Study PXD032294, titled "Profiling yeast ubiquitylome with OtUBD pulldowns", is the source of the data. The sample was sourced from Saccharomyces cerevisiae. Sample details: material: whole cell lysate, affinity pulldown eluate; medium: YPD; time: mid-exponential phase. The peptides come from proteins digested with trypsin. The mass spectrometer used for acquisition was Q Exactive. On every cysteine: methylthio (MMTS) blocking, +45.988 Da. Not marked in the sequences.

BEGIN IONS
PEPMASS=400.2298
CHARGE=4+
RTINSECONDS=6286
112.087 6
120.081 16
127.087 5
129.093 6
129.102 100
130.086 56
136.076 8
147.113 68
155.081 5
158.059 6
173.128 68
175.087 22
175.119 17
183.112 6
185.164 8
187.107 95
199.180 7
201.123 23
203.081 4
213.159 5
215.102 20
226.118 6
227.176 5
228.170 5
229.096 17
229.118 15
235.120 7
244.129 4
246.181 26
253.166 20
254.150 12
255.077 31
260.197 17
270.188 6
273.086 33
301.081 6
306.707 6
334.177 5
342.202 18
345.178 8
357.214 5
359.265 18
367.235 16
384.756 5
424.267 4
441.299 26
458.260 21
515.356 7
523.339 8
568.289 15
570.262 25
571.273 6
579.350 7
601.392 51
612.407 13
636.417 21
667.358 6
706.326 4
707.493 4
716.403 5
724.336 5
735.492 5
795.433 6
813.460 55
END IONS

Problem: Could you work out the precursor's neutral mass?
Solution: Take the m/z, subtract 1.00728, multiply what remains by 4, and you get 1596.890 Da.

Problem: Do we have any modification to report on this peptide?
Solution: No.

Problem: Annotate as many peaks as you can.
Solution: 120.081 -> immonium F | 129.102 -> y1-H2O | 130.086 -> y1-NH3 | 147.113 -> y1 | 173.128 -> y3 2+ | 201.123 -> a2 | 228.170 -> y2-H2O | 229.118 -> b2 | 246.181 -> y2 | 334.177 -> SFV internal | 345.178 -> TDK internal | 357.214 -> DKI internal | 458.260 -> TDKI internal | 568.289 -> PHSFV internal | 579.350 -> y5 | 667.358 -> PHSFVV internal | 716.403 -> y6 | 813.460 -> y7

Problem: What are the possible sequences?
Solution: IDVTDKIPHSFVVK 99%

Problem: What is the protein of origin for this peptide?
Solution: Lipid droplet-associated triacylglycerol lipase (YPR147C, Q06522), residues 281 to 294.

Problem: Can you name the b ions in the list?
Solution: b2.

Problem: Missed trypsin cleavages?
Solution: Cleavage did not occur after K6; the total is 1.